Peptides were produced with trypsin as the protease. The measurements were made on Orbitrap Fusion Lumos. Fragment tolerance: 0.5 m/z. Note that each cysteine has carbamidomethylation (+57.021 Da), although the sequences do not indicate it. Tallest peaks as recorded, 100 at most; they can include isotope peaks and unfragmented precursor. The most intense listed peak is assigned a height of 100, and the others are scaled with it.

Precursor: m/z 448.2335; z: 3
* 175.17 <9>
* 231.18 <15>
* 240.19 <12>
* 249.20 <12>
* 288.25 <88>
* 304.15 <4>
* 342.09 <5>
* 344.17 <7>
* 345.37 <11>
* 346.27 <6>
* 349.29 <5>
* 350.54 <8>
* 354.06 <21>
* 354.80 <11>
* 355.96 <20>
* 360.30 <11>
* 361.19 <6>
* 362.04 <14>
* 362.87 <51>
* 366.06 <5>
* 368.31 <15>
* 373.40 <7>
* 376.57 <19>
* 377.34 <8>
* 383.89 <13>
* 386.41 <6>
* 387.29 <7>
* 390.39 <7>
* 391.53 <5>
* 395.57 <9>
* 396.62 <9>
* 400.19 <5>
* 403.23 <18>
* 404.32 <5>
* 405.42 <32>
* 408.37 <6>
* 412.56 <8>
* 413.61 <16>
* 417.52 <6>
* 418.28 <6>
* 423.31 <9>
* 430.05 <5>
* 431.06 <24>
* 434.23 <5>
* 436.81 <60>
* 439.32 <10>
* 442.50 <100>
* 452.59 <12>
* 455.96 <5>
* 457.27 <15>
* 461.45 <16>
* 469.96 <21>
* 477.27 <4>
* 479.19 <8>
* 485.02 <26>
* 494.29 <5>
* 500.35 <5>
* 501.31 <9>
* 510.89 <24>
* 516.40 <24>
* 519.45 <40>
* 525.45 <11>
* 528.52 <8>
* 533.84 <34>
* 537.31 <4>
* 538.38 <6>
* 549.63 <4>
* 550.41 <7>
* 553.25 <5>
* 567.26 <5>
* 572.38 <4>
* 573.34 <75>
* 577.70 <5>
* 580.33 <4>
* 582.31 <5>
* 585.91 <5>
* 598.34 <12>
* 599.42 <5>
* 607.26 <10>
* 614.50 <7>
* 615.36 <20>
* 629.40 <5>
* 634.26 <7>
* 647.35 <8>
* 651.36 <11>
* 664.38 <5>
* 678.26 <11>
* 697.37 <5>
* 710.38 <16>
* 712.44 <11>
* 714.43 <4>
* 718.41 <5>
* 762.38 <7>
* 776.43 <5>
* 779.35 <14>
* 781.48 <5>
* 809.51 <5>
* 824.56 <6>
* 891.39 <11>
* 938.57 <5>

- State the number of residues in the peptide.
  11 residues long.

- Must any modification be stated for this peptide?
  None to report.

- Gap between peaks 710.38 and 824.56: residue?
  The gap amounts to 114.18; the matching residue is asparagine (N) at residue mass 114.04.

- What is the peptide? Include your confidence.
  EFKNNHGIDLR [99%]

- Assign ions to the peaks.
  175.17 y1
249.20 a2
288.25 y2
355.96 y6++
387.29 b3-H2O
403.23 y3
404.32 y3 isotope
442.50 p-H2O+++
469.96 y8++
501.31 b4-H2O
516.40 y4
519.45 b9-H2O++ or b4
528.52 b9++
533.84 y9++
573.34 y5
607.26 y10++
615.36 b5-H2O
710.38 y6
824.56 y7
938.57 y8

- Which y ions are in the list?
  y1, y2, y3, y4, y5, y6, y7, y8, y9 and y10.

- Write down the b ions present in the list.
  b9.

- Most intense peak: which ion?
  The ion at m/z 442.50 is p-H2O+++, corresponding to the whole peptide after loss of water.

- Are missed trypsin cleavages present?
  Missed sites: 1, after K3.